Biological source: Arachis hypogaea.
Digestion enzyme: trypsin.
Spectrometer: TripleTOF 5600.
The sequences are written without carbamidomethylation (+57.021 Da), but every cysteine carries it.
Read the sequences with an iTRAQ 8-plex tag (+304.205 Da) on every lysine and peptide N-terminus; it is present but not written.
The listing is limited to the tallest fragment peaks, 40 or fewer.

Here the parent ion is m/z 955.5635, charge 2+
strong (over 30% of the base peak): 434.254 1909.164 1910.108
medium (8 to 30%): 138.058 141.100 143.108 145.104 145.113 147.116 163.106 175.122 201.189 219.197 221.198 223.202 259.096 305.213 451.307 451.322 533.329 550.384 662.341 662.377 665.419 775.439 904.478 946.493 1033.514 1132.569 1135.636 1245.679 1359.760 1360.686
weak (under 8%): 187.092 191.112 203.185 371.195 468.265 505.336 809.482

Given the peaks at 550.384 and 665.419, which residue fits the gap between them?
Observed difference: 115.035. Matching residue: aspartate (D). Residue mass: 115.027.

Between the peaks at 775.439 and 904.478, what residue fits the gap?
Gap of 129.039 observed, consistent with residue mass 129.043 for glutamate (E).

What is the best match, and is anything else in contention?
EVEIEEVIDVK (99%)

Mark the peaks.
451.322 [y1 +K], 550.384 [y2 +V], 665.419 [y3 +D], 1135.636 [y7], 434.254 [b1 +E], 533.329 [b2 +V], 662.377 [b3 +E], 775.439 [b4 +I], 904.478 [b5 +E], 1245.679 [b8 +EVI], 1359.760 [y9-H2O], 505.336 [a2], 305.213 [tag ion]

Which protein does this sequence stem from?
Eukaryotic translation initiation factor 3 subunit B (Ahy_B10g104643, A0A444X619), residues 698 to 708; the same sequence is also encoded elsewhere (other genes: 1).